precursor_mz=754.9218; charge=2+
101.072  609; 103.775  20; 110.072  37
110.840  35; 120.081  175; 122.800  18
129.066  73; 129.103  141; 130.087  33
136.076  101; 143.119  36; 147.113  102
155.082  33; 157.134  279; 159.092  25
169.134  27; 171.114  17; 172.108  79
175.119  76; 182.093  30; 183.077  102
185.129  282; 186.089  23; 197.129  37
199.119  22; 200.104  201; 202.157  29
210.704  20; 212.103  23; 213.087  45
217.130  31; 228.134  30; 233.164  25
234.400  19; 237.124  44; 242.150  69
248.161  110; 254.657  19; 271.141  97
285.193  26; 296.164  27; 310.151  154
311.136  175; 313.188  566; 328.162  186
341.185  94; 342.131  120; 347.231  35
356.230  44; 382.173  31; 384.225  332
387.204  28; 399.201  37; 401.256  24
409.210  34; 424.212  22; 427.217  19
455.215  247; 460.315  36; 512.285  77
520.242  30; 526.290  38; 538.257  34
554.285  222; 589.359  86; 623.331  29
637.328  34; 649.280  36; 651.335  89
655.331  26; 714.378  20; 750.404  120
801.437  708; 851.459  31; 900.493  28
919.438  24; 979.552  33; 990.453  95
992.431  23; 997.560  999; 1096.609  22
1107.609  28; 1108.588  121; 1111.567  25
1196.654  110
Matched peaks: 101.072 Imm-Q, 129.103 y1-H2O, 130.087 y1-NH3, 147.113 y1, 157.134 a2, 169.134 int(PV-CO), 172.108 int(QA-CO), 185.129 b2, 197.129 int(PV), 200.104 int(QA), 213.087 int(PD), 242.150 int(LQ), 248.161 y2, 285.193 a3, 296.164 b3-NH3, 313.188 b3, 328.162 int(QAQ), 342.131 int(PDE), 347.231 y3, 356.230 a4, 384.225 b4, 409.210 int(PVPD), 455.215 int(PDEL), 460.315 y4, 512.285 b5, 554.285 int(PDELV), 589.359 y5, 651.335 int(PVPDEL), 655.331 int(PDELVT), 801.437 y7, 979.552 y9-H2O, 997.560 y9, 1107.609 y10-H2O, 1108.588 y10-NH3, 1196.654 y11
Hits:
1. ALQAQPVPDELVTK (99%)
Chemical formula: C67H113N17O22 | Monoisotopic mass: 1507.8246 Da | From protein: Ankyrin-1 (ANK1, P16157) | Species: Homo sapiens | Termini: one end was not made by the enzyme | Residues whose order the peaks leave open: A1-L2, P6-V7, P8-D9

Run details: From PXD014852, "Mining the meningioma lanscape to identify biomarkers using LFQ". Biological source: Homo sapiens. Snap-frozen tissue washed in PBS, lysed in 8 M urea with sonication, trypsin digested, C18 cleanup; 1 µg peptides on nano-LC Q Exactive, 240 min gradient, label-free DDA. Experimental condition: material: brain tumor tissue; clinical group: meningioma. Protein cleavage by trypsin. Spectra from Q Exactive, fragmentation method HCD.